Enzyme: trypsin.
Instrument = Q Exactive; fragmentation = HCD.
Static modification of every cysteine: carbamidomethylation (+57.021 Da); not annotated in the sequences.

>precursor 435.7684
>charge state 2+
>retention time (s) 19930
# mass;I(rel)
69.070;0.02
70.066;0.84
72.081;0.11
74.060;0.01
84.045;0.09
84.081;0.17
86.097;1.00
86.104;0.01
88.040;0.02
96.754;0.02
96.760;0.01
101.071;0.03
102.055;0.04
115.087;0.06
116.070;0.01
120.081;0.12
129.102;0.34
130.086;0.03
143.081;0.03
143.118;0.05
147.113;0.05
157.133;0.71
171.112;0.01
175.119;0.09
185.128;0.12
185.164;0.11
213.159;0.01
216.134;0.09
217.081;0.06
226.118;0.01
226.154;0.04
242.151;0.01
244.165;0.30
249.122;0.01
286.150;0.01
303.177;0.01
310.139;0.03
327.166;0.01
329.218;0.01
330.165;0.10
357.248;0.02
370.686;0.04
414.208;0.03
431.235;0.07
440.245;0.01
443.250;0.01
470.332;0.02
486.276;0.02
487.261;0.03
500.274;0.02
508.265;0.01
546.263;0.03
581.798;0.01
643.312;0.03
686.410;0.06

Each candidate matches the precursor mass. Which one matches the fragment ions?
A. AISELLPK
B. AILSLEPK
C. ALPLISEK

AISELLPK (A). b and y ion matches: 6 for A, 4 for B and 3 for C.

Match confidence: probable
What each peak is: 70.066 = imm(P), 84.045 = imm(E-18), 84.081 = imm(K-17), 86.097 = imm(L/I), 102.055 = imm(E), 129.102 = y1-18, 130.086 = y1-17, 147.113 = y1, 157.133 = a2, 185.128 = b2, 217.081 = internal SE, 226.154 = y2-18, 244.165 = y2, 330.165 = internal ISE, 357.248 = y3, 443.250 = internal ISEL, 470.332 = y4, 686.410 = y6
Likely also present: SKIQDKEGIPPDQQR, 4+, precursor 435.48. Ions: 175.119 = y1, 216.134 = b2, 303.177 = y2, 329.218 = b3, 431.235 = y3, 546.263 = y4, 643.312 = y5